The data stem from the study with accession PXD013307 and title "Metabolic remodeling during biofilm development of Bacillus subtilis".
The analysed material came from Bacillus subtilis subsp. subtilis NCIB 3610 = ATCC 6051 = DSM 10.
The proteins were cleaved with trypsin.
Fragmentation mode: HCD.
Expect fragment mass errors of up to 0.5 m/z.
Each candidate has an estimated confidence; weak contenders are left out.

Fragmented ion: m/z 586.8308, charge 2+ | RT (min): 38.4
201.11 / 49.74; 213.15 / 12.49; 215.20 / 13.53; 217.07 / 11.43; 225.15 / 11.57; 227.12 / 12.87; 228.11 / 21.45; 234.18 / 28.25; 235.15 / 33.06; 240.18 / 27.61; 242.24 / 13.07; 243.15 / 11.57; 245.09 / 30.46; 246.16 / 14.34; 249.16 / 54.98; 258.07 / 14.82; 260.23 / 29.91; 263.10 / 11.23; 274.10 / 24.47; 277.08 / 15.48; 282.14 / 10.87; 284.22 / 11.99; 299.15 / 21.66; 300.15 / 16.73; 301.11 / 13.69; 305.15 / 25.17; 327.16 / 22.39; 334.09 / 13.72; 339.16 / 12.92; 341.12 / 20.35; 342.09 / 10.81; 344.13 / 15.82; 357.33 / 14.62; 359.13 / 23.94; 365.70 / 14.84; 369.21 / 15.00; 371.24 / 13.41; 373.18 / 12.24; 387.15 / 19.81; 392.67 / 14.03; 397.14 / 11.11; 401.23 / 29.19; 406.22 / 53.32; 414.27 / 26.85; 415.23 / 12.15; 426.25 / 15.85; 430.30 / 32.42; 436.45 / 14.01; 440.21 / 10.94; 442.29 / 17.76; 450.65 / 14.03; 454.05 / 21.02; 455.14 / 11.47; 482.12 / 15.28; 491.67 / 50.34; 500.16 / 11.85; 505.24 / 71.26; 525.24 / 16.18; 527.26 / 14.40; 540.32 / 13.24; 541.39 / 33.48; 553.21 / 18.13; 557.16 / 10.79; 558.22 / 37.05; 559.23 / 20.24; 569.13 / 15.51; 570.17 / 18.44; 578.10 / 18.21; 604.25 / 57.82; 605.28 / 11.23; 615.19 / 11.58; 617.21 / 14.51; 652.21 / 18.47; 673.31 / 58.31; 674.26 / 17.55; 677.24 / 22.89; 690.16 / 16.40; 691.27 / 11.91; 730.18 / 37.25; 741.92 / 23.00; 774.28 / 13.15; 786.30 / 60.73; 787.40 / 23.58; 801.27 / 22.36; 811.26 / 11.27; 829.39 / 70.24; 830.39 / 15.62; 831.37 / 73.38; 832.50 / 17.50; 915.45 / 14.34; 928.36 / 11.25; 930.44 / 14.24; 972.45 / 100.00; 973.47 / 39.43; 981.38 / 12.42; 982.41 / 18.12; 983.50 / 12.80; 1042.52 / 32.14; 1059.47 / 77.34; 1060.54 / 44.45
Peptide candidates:
  LSGELDQGLLK - 99%
Mods: none
Intensity explained: 31%
Cleavages seen: 9 of 10
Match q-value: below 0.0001
Source protein: Dimodular nonribosomal peptide synthase (dhbF, P45745)
Measured neutral mass: 1171.647 Da
Order taken from the database: L10-K11
What each peak is: 260.23 y2+ | 373.18 y3+ | 430.30 y4+ | 558.22 y5+ | 673.31 y6+ | 786.30 y7+ | 915.45 y8+ | 972.45 y9+ | 1059.47 y10+ | 201.11 b2+ | 258.07 b3+ | 387.15 b4+ | 500.16 b5+ | 615.19 b6+ | 240.18 b3-H2O+ | 369.21 b4-H2O+ | 482.12 b5-H2O+ | 359.13 a4+ | 674.26 y6+ M+1 | 787.40 y7+ M+1 | 973.47 y9+ M+1 | 1060.54 y10+ M+1